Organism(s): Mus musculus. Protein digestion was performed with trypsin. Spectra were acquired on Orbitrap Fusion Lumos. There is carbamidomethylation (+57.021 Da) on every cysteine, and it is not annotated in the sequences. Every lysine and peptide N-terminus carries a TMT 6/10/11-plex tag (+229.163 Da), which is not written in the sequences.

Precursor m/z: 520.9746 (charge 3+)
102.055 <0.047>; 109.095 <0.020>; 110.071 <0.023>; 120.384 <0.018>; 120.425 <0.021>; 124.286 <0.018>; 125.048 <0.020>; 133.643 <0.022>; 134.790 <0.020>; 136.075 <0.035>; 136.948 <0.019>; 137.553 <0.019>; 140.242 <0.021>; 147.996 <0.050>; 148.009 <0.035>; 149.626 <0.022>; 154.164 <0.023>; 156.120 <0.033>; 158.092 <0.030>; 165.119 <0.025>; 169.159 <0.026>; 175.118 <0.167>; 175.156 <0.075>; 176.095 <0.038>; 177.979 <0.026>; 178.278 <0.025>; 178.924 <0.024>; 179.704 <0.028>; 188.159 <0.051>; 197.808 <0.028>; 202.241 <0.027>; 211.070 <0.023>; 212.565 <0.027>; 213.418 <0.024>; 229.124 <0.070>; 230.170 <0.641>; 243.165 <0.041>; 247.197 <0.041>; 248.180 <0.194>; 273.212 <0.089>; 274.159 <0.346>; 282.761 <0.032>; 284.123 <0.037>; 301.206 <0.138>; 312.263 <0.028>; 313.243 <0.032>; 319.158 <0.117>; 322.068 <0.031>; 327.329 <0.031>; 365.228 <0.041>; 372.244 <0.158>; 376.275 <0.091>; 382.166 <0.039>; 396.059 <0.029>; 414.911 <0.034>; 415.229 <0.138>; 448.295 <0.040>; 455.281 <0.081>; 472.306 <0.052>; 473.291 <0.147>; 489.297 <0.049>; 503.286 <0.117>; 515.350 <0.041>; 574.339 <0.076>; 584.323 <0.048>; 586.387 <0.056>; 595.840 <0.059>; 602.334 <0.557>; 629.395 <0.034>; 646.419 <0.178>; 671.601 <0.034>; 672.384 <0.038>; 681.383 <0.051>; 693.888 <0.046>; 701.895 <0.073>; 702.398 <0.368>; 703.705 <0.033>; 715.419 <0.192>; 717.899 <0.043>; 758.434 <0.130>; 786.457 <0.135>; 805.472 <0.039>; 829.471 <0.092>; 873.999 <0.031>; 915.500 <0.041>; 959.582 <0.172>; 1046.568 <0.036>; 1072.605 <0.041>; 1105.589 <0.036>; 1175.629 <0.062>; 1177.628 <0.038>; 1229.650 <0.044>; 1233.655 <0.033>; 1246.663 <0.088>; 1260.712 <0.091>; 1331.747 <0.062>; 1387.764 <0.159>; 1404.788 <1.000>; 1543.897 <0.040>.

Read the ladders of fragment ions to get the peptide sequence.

The neutral mass calculated from the precursor m/z 520.9746 and charge 3+ is 1559.902 Da.

The y ladder begins at 19.018 (water plus a proton) and is read from the C-terminus:
y1 175.118: +156.100 = R
y3 646.419: +471.301 = a gap consistent with K(+229.16) + N
y? 959.582: +313.163 = a gap, not read here
y? 1260.712: +301.130 = a gap, not read here
From the last y ion up to MH+: 300.20 = A with the terminal +229.16

b ladder, read from the N-terminal end, beginning with a proton (1.007):
b1 301.206: +300.199 = A with the terminal +229.16
b2 372.244: +71.038 = A
b3 473.291: +101.047 = T
b4 602.334: +129.043 = E
b5 715.419: +113.085 = L/I
b6 786.457: +71.038 = A
b7 915.500: +129.043 = E
What remains between the final b ion and the whole peptide (MH+, less water)? 627.40 = a gap, not read here

That gives AATELAE(471.301 Da)R; these steps do not settle the rest. Leu and Ile weigh the same, so both are written L.

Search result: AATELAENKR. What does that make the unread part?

Gap 471.301 -> NK[TMT6plex] (471.301)
Total: 1559.904 Da calculated, 1559.902 Da from the precursor.

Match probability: 0.99
Peak assignments:
  175.118 y1
  646.419 y3
  959.582 y6
  1260.712 y9
  301.206 b1
  372.244 b2
  473.291 b3
  602.334 b4
  715.419 b5
  786.457 b6
  915.500 b7
  158.092 y1-17
  515.350 y2-17
  629.395 y3-17
  758.434 y4-17
  829.471 y5-17
  455.281 b3-18
  584.323 b4-18
  273.212 a1
  574.339 a4
  672.384 internal AENK
  102.055 imm(E)
  230.170 tag ion